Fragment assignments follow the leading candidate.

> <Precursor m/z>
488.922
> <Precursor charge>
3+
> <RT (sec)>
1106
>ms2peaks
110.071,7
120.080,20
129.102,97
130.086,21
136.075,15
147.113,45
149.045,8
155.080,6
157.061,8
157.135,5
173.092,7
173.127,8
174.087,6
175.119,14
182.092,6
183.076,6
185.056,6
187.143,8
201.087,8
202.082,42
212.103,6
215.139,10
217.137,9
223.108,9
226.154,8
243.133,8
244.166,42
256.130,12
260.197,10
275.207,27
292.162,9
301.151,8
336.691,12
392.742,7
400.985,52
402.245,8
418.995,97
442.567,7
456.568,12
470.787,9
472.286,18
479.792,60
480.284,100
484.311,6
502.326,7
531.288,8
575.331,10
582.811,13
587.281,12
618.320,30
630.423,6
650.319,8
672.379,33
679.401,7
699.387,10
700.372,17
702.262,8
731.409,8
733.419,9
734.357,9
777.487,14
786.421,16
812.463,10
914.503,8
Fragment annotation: y1 147.113 | y2 244.166 | y5 575.331 | y6 672.379 | y6^2+ 336.691 | y7 786.421 | y8 914.503 | y10^2+ 582.811 | b2 202.082 | b3 301.151 | y1-H2O 129.102 | y1-NH3 130.086 | y2-H2O 226.154 | b2-NH3 185.056 | a2 174.087 | immonium Y 136.075
Interpretation: SNVSYKNPSLMPK
ID confidence: 99%
Alternatives: nothing close
Elemental formula: C64H105N17O20S
Theoretical neutral mass: 1463.7442 Da
Intensity explained: 34%
Cleavages seen: 8 of 12
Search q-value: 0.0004
Source protein: FACT complex subunit SPT16 (SUPT16H, Q9Y5B9)
Taxon: Homo sapiens
Neutral mass: 1463.744 Da
Order not fixed by the main ion series: S1-N2, S4-Y5, S9-M11

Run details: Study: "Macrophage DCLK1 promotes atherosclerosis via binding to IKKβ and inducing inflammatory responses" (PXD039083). The analysed material came from Homo sapiens. Sample conditions: strain: HEK293T; material: cell lysate immunoprecipitate; genotype: Flag-DCLK1 overexpression; extract: co-immunoprecipitation. The proteins had been digested by trypsin. For these measurements the instrument was Q Exactive Plus and fragmentation was done by HCD.